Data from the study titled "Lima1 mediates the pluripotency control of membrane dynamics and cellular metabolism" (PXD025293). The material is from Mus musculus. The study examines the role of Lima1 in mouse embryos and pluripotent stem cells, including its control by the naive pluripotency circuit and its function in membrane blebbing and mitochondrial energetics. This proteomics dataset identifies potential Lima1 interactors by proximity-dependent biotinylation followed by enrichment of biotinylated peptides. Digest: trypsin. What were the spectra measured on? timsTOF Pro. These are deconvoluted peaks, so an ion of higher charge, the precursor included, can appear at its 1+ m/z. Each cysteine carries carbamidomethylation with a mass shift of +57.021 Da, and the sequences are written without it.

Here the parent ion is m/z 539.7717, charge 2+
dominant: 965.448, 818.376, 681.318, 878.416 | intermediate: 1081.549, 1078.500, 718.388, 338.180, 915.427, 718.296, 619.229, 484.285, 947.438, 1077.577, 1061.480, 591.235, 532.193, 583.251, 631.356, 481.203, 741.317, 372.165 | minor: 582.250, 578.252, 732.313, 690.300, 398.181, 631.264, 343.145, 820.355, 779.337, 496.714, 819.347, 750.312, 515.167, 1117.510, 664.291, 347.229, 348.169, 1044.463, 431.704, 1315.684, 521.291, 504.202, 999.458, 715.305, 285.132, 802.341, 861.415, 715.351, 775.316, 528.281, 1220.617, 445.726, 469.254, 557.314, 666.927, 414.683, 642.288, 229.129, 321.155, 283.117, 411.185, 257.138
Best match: ISCSFHVTK
Estimated confidence: near certain
PTMs: only the fixed ones
Error: +1.0 ppm
Share of listed intensity explained: 38%
Backbone bonds with an ion: 6 of 8
Protein match: Oxidoreductase NAD-binding domain-containing protein 1 (Oxnad1, Q8VE38)
Position in protein: 238-246
Measured neutral mass: 1077.529 Da
Annotated peaks:
int. HVT 338.180
b3-18 343.145
y3 347.229
int. SFH 372.165
y4 484.285
int. CSFH 532.193
y5 631.356
y6 718.388
b6 732.313
y7 878.416
y8-18 947.438
y8 965.448